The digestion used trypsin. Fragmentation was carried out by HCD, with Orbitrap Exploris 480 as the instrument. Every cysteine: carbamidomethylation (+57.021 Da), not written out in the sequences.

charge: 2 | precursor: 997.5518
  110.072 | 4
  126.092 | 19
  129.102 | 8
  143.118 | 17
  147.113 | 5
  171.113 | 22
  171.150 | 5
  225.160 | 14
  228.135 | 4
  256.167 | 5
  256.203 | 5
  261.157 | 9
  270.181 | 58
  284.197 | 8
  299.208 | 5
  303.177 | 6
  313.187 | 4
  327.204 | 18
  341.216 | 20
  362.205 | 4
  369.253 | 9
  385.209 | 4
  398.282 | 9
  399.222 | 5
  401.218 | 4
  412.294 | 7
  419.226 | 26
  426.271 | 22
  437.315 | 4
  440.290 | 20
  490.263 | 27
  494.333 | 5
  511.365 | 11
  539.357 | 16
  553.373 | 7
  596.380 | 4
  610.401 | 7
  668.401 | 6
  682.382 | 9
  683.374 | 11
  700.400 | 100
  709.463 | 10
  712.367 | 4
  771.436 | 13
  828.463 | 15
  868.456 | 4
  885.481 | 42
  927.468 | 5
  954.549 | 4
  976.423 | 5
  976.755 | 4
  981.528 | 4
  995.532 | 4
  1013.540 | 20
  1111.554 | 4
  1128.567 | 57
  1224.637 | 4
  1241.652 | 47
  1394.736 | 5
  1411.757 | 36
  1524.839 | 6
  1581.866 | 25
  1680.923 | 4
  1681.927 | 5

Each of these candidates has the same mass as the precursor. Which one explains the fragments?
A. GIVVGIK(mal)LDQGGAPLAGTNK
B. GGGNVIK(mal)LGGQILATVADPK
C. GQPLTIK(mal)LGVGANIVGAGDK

Answer: A, GIVVGIK(mal)LDQGGAPLAGTNK. Matched b and y ions: 17 for A, 2 for B and 1 for C.

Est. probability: 0.99
Peak identities: 129.102 y(1)-H2O, 143.118 a(2), 147.113 y(1), 171.113 b(2), 256.167 int. VVG, 261.157 y(2), 270.181 b(3), 362.205 y(3), 369.253 b(4), 385.209 int. GIK(mal), 401.218 y(4)-H2O, 419.226 y(4), 426.271 b(5), 490.263 y(5), 511.365 a(6), 539.357 b(6), 683.374 y(7)-NH3, 700.400 y(7), 771.436 y(8), 828.463 y(9), 868.456 y(10)-NH3, 885.481 y(10), 995.532 y(11)-H2O, 1013.540 y(11), 1128.567 y(12), 1241.652 y(13)